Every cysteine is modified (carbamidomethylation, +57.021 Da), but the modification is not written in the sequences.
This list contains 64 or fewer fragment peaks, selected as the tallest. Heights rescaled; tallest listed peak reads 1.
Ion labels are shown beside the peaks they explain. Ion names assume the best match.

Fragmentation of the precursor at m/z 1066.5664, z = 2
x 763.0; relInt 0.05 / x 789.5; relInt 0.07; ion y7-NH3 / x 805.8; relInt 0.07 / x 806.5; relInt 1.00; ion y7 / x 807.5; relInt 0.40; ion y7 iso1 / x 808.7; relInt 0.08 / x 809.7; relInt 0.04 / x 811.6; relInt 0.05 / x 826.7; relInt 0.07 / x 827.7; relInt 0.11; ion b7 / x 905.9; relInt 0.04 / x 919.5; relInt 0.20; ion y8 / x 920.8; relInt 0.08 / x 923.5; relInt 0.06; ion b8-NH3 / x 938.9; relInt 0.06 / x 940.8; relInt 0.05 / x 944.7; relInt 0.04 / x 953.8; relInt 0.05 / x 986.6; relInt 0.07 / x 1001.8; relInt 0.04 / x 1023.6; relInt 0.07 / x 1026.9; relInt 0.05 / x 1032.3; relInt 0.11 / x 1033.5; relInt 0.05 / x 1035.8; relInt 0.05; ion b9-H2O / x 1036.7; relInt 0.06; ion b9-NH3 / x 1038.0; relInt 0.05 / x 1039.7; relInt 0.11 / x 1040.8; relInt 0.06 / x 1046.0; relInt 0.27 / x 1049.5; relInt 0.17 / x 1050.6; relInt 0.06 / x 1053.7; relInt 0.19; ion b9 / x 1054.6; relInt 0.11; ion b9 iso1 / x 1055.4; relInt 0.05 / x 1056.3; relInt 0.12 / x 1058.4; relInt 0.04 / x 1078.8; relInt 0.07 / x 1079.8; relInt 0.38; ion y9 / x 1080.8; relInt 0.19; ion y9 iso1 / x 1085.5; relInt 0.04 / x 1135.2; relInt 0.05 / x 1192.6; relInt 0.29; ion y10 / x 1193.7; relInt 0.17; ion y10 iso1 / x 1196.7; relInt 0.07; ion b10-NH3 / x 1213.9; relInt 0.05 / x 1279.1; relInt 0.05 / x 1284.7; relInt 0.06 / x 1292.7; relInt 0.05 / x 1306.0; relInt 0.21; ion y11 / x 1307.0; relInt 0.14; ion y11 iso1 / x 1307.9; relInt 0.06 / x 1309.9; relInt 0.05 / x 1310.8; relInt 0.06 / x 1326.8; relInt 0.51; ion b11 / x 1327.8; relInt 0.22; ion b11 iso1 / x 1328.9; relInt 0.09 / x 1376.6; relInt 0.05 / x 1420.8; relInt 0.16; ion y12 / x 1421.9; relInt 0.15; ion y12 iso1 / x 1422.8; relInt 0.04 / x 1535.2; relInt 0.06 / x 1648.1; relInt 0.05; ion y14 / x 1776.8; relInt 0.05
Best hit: VKQENLDLICIPTSFQAR, almost certain, 99%
Mods: only the fixed ones
Elemental formula: C93H154N26O29S
Calculated monoisotopic mass: 2131.1096 Da
Error: +4.1 ppm
Explained intensity: 63%
Cleavages seen: 7 of 17
From protein: Ribose-5-phosphate isomerase (Rpia, P47968)
Protein's organism: Mus musculus
Observed mass: 2131.118 Da
Stretches of unproven order: V1-E4, N5-L6, P12-R18

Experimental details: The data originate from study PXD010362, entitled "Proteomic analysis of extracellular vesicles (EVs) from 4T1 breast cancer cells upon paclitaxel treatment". The origin of the sample is Mus musculus. The sample: strain: 4T1; material: extracellular vesicles; treatment: vehicle (cremophor); time: 72 h; medium: EV-depleted medium with 5% FBS. Instrument for these spectra: LTQ Orbitrap Elite. Low-resolution MS/MS; allow 0.5 m/z on fragment masses.